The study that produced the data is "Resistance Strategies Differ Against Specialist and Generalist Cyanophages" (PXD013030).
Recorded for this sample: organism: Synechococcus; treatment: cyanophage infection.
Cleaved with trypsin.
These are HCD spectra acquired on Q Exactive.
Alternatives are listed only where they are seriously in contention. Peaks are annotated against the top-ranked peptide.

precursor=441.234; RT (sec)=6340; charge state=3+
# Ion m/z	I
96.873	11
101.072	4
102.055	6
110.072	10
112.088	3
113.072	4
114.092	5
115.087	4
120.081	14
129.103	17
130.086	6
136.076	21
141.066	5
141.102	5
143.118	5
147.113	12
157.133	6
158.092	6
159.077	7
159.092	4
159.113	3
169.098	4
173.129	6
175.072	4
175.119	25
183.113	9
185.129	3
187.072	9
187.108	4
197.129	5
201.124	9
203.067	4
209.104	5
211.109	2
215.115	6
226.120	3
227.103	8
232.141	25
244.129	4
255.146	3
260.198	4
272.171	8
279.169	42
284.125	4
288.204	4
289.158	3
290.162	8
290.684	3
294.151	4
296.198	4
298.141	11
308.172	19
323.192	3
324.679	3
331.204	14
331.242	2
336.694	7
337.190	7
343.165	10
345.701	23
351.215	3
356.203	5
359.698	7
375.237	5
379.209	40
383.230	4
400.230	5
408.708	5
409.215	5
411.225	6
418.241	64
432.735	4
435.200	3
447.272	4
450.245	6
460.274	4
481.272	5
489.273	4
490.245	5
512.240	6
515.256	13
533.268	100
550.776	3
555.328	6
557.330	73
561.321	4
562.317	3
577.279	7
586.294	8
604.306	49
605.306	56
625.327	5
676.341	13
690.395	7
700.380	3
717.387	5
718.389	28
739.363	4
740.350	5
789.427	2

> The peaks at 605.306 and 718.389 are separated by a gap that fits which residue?
The step is 113.083; leucine or isoleucine (L/I) has residue mass 113.084 and matches it.

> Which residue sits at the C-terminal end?
Arginine, written R.

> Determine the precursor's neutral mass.
The expression (m/z − 1.00728) × 3 evaluates to 1320.680 Da.

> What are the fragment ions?
y1 at 175.119; y2 at 232.141; y4 at 418.241; y5 at 533.268; y6 at 604.306; y7 at 717.387; b3 at 308.172; b4 at 379.209; b6 at 605.306; b7 at 718.389; b7++ at 359.698; b8 at 789.427; y1-NH3 at 158.092; y2-NH3 at 215.115; y4-H2O at 400.230; y5-H2O at 515.256; y6-H2O at 586.294; b3-H2O at 290.162; b6-H2O++ at 294.151; b7-H2O at 700.380; a2 at 143.118; a4 at 351.215; a7 at 690.395; AP-CO internal at 141.102; LA-CO internal at 157.133; AD-CO internal at 159.077; SV-CO internal at 159.113; AP internal at 169.098; DS-CO internal at 175.072; LA internal at 185.129; AD internal at 187.072; SV internal at 187.108; DS internal at 203.067; HA internal at 209.104; SVG-H2O internal at 226.120; PE internal at 227.103; SVG internal at 244.129; APE internal at 298.141; APEL internal at 411.225; HAPE internal at 435.200; Imm-E at 102.055; Imm-H at 110.072; Imm-R-NH3 at 112.088

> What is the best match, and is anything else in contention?
* GLHAPELADSVGR, 99%

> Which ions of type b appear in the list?
b3, b4, b6, b7 and b8.